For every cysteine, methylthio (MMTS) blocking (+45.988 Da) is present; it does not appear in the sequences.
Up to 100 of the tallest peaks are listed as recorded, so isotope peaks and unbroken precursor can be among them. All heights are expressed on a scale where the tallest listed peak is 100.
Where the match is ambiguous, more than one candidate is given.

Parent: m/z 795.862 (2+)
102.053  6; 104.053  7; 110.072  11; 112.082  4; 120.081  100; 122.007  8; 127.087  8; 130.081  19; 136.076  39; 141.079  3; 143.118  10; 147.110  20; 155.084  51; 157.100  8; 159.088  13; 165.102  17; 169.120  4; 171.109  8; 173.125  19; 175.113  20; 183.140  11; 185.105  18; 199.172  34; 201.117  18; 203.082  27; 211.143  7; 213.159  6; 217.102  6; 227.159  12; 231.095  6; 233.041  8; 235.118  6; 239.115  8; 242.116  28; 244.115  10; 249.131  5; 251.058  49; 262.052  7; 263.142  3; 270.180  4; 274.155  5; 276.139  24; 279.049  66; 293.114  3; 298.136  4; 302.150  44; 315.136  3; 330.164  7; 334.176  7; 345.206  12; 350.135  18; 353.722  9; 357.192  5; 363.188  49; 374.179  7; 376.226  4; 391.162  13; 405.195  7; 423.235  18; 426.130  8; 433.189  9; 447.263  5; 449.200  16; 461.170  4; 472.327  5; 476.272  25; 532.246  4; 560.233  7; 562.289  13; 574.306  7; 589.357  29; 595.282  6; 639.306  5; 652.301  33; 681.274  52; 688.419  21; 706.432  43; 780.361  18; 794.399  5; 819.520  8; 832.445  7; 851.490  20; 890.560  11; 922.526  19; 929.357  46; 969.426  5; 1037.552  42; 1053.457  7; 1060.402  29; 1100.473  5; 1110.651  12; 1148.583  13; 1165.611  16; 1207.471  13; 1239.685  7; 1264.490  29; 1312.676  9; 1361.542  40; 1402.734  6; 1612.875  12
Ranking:
1. CEFQDAYVLISEK, probability 99%
Matched intensity: 33%
Cleavages seen: 9 of 12
Organism: Gallus gallus
Observed mass: 1589.709 Da
Order taken from the database: C1-E2, S11-K13
Ions assigned:
| m/z | ion |
|---|---|
| 102.053 | immonium E |
| 120.081 | immonium F |
| 122.007 | a1 |
| 136.076 | immonium Y |
| 279.049 | b2 |
| 330.164 | int(ISE) |
| 334.176 | int(AYV) |
| 350.135 | int(DAY) |
| 363.188 | y3 |
| 376.226 | int(YVL) |
| 391.162 | int(FQD) |
| 447.263 | int(AYVL) |
| 449.200 | int(DAYV) |
| 476.272 | y4 |
| 574.306 | y10-H2O²⁺ |
| 589.357 | y5 |
| 688.419 | y6 |
| 851.490 | y7 |
| 922.526 | y8 |
| 1037.552 | y9 |
| 1148.583 | y10-NH3 |
| 1165.611 | y10 |
| 1312.676 | y11 |
Looks chimeric with: IIPGFMCQGGDFTR [z=2] - y3 423.235, y5 595.282, y6 652.301, y7 780.361, y8 929.357, y9 1060.402, y10 1207.471, y11 1264.490, y12 1361.542

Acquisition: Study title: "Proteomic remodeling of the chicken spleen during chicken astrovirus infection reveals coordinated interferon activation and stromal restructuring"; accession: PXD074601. Sample origin: Gallus gallus. Experimental condition: strain: specific-pathogen-free White Leghorn; material: spleen; time: 4 days post-infection. Enzymatic digestion was performed using trypsin. Data acquired on Q Exactive.